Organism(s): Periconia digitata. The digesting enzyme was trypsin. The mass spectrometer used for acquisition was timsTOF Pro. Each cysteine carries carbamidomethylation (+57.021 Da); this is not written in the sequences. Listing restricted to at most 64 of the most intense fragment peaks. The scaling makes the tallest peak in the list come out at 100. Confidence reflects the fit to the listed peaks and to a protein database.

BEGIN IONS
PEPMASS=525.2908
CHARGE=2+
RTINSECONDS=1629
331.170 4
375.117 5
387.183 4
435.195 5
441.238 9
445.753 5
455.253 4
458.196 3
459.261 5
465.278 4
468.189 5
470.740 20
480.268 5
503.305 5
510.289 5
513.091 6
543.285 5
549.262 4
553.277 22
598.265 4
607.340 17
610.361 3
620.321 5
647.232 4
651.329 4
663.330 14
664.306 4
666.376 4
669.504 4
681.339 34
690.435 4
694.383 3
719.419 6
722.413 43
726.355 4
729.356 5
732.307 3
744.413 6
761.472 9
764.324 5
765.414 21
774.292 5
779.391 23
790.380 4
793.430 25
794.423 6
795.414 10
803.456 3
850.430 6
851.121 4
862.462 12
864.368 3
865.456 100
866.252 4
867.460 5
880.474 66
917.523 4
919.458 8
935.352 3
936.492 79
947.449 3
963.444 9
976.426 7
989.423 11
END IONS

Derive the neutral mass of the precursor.
In daltons, 1048.567, from (m/z − 1.00728) × 2.

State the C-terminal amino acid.
The residue is lysine (K).

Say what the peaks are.
553.277: y5 | 664.306: y6-NH3 | 681.339: y6 | 794.423: y7 | 865.456: y8 | 919.458: y9-NH3 | 936.492: y9

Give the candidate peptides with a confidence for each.
IAALQAGFMK
Confidence in the match: near certain

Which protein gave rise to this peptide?
Altered inheritance of mitochondria protein 21 (PDIGIT_LOCUS13739, A0A9W4USB4), residues 765 to 774.